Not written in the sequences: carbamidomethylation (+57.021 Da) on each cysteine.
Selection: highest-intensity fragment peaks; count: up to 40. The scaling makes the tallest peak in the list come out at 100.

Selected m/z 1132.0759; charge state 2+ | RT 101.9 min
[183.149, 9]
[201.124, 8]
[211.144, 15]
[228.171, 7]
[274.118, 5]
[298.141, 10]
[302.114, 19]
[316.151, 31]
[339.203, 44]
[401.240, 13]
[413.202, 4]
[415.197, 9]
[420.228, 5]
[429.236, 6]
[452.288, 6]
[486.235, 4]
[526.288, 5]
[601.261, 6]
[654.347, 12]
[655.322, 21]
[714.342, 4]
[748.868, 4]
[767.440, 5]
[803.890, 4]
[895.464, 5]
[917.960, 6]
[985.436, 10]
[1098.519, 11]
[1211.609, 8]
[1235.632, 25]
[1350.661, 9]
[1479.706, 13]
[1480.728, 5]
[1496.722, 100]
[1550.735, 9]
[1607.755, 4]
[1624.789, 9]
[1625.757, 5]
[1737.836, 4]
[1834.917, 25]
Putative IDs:
- ISDIPLQPGMILSNEPGYYR: 0.99
PTMs: none; Monoisotopic mass: 2262.1355 Da; Precursor error: +0.8 ppm; Backbone bonds with an ion: 10 of 19; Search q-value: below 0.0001; Protein match: Peptidase M24 (Pden_2193, A1B441); Residues: 498-517; Taxon: Paracoccus denitrificans; Measured neutral mass: 2262.137 Da; Stretches of unproven order: I1-S2, P8-M10, S13-E15, P16-R20
Assigned peaks:
1496.722,y13
339.203,internal-PLQ
316.151,b3
1834.917,y16
655.322,y5
211.144,internal-IP
1479.706,y13-NH3
401.240,a4
1098.519,y9
298.141,b3-H2O
985.436,y8
183.149,internal-IP-CO
1624.789,y14
201.124,b2
1211.609,y10
917.960,y16^2+
429.236,b4
452.288,internal-IPLQ
526.288,b5
767.440,b7
1607.755,y14-NH3
413.202,internal-SDIP
748.868,y13^2+
803.890,y14-H2O^2+
Likely co-fragmented peptide: DWIADLAEDPATASTTSVCLK (2+), giving b2 302.114, b3 415.197, y3 420.228, b4 486.235, b5 601.261, b6 714.342, y12 1235.632, y13 1350.661, y15 1550.735

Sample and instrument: Derived from Paracoccus denitrificans PD1222. Sample conditions: strain: PD1222; material: cells; time: mid-exponential phase; extract: SDS lysate, tryptic peptides (SP3). The digestion used trypsin. Tandem mass spectra were obtained on Q Exactive.